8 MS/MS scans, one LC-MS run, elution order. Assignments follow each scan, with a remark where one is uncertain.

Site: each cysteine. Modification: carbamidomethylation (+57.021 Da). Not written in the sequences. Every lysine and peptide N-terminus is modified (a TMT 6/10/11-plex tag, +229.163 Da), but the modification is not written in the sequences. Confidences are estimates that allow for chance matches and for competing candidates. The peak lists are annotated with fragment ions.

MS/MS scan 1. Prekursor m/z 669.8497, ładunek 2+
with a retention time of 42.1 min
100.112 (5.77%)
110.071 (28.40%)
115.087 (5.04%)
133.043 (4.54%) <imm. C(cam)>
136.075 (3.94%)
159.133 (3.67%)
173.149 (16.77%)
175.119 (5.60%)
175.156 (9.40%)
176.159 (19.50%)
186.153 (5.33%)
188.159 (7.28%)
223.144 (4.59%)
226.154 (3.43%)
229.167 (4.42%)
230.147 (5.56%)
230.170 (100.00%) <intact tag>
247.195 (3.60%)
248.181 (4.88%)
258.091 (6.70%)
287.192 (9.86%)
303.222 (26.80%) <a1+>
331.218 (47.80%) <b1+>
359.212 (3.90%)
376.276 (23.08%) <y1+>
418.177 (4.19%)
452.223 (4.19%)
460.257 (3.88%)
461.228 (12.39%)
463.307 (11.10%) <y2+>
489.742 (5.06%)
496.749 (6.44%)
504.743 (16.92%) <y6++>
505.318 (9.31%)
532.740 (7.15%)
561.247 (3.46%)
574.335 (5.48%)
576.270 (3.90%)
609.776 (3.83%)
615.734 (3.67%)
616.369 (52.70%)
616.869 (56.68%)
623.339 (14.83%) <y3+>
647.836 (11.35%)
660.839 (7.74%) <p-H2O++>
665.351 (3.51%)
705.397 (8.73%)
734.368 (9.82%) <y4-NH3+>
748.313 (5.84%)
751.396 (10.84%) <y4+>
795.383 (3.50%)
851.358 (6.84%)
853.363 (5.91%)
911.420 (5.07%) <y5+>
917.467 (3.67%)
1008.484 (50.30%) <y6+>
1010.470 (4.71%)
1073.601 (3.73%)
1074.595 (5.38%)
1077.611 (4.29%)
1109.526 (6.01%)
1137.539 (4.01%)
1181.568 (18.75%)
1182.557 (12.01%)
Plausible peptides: {"TPCQCSK": 0.99}

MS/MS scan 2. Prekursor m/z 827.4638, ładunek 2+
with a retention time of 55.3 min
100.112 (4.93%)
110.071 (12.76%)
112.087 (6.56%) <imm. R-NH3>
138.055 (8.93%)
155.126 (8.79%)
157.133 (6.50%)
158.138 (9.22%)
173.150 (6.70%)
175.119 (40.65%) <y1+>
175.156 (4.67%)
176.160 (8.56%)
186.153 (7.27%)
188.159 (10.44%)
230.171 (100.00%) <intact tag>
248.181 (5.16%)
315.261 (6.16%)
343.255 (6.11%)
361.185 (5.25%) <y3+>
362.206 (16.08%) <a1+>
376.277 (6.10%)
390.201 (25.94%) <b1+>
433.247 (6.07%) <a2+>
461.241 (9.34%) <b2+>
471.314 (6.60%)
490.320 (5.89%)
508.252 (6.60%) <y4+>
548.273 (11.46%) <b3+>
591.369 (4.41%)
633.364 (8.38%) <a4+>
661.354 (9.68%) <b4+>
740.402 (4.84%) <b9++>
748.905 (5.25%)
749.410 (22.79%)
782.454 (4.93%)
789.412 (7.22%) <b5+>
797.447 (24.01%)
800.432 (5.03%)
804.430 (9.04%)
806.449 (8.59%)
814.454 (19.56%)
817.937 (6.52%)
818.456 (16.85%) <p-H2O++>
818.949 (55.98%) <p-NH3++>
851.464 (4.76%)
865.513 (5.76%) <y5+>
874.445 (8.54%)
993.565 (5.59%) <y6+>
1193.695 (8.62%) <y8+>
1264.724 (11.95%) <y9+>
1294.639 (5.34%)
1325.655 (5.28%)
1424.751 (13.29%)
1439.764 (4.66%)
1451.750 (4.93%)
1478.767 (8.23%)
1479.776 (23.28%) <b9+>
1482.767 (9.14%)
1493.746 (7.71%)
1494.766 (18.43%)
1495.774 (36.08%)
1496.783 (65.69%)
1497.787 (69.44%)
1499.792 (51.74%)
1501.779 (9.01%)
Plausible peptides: {"CASIQKFGER": 0.50, "CASLQKFGER": 0.50}
The sequence fits with Ile and with Leu.

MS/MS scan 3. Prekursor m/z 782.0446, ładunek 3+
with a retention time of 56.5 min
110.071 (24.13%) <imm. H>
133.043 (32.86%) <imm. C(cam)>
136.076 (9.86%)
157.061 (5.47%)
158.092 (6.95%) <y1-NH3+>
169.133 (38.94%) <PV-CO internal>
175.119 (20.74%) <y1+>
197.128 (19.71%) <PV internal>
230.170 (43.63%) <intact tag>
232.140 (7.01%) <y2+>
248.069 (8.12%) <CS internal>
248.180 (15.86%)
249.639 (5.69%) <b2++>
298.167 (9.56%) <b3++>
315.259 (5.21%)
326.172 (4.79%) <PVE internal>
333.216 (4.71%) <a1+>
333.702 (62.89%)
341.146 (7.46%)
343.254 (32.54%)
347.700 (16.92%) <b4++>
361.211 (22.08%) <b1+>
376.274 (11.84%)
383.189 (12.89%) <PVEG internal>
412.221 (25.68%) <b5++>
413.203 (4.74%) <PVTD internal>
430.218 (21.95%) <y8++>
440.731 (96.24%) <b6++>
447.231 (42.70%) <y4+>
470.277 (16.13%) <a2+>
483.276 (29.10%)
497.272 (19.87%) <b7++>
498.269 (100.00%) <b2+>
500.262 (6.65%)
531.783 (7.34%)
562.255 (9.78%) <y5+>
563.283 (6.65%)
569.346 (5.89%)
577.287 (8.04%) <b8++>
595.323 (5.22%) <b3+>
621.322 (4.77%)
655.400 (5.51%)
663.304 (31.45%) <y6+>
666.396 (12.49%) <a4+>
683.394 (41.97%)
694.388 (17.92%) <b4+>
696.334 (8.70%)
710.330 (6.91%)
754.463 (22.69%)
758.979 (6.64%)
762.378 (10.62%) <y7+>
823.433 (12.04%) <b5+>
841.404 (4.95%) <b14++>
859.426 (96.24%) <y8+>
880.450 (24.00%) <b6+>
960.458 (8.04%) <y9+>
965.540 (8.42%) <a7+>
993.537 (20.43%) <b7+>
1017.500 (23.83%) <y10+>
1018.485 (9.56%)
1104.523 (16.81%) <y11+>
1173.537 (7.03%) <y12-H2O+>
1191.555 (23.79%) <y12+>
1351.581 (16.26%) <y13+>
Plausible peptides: {"MHPVEGICSSGTPVTDSQGR": 0.99}

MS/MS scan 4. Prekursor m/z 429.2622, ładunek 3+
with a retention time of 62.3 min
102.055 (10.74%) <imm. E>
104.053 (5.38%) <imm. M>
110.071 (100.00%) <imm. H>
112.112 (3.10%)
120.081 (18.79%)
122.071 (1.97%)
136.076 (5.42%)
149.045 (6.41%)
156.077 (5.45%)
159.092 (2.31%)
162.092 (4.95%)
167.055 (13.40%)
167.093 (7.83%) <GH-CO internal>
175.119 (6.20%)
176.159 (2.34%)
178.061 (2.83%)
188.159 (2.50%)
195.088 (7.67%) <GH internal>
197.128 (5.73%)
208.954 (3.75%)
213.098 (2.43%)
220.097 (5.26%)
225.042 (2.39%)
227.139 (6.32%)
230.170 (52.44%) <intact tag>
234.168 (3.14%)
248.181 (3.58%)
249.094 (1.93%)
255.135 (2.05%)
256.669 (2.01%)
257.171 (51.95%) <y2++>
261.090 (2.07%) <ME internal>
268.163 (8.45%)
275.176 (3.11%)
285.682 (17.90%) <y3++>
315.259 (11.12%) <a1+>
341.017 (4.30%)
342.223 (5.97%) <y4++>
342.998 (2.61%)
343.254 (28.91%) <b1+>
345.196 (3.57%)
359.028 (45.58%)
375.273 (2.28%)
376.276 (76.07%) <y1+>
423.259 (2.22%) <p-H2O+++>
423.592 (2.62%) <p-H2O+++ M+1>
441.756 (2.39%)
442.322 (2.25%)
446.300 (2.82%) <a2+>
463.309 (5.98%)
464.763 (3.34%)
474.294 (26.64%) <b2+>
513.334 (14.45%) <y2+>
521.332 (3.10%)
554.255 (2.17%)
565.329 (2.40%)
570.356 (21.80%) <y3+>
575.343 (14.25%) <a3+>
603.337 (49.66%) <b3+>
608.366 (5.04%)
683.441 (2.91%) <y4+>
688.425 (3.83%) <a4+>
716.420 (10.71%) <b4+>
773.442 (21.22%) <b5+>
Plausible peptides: {"LMELGHK": 0.99}

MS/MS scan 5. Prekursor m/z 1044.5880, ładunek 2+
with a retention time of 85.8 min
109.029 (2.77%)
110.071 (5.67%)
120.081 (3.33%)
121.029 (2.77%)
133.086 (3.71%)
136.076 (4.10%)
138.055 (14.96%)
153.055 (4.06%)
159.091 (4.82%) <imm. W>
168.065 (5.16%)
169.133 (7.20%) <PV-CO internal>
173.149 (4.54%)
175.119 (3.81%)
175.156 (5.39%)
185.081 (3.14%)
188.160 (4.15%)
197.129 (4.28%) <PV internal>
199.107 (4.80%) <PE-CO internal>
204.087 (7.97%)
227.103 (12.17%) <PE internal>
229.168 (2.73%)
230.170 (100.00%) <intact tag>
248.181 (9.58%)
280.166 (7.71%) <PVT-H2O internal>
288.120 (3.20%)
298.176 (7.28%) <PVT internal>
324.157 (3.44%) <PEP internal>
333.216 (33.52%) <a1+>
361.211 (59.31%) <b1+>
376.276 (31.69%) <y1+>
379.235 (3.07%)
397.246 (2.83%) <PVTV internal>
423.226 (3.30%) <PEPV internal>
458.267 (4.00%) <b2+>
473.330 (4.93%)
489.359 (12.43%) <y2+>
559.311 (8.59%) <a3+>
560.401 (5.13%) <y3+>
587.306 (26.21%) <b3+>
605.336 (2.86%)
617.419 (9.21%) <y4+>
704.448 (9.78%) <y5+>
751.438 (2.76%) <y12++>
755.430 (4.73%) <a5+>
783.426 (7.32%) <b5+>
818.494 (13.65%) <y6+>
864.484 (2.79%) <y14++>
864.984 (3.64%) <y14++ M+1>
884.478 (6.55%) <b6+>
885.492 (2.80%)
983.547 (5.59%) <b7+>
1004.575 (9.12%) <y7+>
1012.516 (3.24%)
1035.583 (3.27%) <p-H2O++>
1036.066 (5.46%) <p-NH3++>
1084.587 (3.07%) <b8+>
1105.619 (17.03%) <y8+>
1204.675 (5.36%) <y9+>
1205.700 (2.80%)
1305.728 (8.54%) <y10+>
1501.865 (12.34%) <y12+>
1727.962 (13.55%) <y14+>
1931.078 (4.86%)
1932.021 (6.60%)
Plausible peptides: {"MPEPVTVTWNSGALK": 0.90}

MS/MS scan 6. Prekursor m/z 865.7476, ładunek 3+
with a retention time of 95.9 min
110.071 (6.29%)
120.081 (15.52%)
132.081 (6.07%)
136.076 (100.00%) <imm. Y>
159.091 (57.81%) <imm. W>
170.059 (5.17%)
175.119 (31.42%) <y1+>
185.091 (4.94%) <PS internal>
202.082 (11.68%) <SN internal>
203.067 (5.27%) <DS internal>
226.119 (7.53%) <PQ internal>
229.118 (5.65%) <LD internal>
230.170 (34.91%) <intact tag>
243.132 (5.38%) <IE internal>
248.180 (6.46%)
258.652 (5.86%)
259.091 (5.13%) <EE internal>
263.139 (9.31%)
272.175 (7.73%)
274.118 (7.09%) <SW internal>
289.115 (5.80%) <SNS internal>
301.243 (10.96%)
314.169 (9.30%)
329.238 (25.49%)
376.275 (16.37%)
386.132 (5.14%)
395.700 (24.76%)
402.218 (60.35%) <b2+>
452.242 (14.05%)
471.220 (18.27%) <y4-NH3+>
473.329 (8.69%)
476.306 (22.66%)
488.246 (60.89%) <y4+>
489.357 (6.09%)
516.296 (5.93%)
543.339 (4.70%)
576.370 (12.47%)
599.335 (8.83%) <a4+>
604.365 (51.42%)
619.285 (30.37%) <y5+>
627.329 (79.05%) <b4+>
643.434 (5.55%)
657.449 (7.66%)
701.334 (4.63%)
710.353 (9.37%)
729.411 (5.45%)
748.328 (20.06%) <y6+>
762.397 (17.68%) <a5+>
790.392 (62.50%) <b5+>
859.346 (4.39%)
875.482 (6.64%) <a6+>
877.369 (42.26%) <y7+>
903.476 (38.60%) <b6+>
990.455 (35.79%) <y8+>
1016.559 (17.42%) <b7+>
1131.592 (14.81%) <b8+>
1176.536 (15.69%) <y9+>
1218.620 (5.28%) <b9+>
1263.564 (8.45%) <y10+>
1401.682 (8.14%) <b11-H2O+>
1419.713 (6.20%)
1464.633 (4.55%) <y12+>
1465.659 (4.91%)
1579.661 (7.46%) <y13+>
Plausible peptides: {"GDPQYLLDSNSWIEEMPSER": 0.99}

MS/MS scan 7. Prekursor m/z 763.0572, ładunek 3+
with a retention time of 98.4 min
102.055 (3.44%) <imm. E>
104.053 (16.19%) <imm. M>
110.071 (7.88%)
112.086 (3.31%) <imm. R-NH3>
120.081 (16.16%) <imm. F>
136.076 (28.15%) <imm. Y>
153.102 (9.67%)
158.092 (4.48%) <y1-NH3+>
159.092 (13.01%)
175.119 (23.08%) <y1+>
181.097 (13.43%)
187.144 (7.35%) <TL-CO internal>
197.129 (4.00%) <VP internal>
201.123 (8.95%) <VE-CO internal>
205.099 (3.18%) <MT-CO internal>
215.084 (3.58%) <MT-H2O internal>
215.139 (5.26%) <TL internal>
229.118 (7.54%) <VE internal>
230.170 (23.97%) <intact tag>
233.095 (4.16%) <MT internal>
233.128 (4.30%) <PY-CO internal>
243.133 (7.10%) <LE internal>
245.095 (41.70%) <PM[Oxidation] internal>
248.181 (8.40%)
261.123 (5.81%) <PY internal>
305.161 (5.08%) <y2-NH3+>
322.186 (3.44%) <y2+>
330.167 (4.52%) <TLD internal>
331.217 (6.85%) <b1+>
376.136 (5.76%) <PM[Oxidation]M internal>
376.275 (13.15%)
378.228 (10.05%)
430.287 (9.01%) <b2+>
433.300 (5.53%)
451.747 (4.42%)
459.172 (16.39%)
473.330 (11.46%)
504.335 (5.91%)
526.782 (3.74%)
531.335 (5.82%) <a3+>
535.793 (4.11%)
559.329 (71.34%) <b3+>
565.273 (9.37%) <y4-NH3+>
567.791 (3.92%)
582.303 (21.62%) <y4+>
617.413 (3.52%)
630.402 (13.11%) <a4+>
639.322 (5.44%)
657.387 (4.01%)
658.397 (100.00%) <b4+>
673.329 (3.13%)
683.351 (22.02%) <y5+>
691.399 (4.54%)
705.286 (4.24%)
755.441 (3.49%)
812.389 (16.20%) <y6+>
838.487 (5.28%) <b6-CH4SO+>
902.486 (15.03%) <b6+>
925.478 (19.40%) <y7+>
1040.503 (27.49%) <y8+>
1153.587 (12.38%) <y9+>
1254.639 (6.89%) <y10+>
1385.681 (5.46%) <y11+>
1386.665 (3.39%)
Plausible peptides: {"TVEVPM[Oxidation]MTLDLETPYFR": 0.99}

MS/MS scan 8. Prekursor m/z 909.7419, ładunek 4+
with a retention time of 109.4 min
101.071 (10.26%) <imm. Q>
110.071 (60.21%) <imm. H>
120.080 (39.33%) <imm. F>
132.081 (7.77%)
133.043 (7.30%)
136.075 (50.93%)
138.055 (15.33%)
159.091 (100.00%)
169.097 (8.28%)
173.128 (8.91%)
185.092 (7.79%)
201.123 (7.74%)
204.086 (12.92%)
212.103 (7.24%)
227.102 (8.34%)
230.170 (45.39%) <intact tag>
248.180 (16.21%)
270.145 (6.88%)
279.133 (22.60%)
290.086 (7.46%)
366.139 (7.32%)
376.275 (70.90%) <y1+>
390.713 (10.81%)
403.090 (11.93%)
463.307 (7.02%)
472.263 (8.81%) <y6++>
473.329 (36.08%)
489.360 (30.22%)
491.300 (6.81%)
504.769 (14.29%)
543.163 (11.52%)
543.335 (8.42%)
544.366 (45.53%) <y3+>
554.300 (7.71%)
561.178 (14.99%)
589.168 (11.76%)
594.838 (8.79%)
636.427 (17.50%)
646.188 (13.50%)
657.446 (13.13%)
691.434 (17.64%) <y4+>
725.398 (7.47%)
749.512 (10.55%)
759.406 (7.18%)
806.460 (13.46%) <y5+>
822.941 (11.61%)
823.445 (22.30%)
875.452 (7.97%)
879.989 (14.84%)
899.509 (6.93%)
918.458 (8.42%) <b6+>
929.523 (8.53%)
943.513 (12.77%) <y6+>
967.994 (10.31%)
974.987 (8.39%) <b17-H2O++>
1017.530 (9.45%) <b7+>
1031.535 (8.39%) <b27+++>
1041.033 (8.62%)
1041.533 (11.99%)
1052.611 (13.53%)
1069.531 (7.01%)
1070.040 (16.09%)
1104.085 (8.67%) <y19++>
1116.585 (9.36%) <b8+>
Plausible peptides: {"LESEETVVLEAHGGQGTIQVSVTVHDFPAK": 0.90}

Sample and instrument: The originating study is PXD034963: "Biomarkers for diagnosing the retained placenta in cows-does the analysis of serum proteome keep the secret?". Sample source (organism): Bos taurus. The study asked whether the serum proteome of dairy cows reveals biomarkers of retained placenta. Serum collected 12-24 h after calving from 9 cows with retained placenta and 6 with physiologic puerperium was compared by TMT-labelled LC-MS/MS, with each run holding five samples plus a pooled internal standard. Sample conditions: material: serum; time: 12-24 h after calving; mixed groups: retained placenta and physiologic puerperium samples plus pooled internal standard. Cleaved with trypsin. Analysis was carried out on Q Exactive.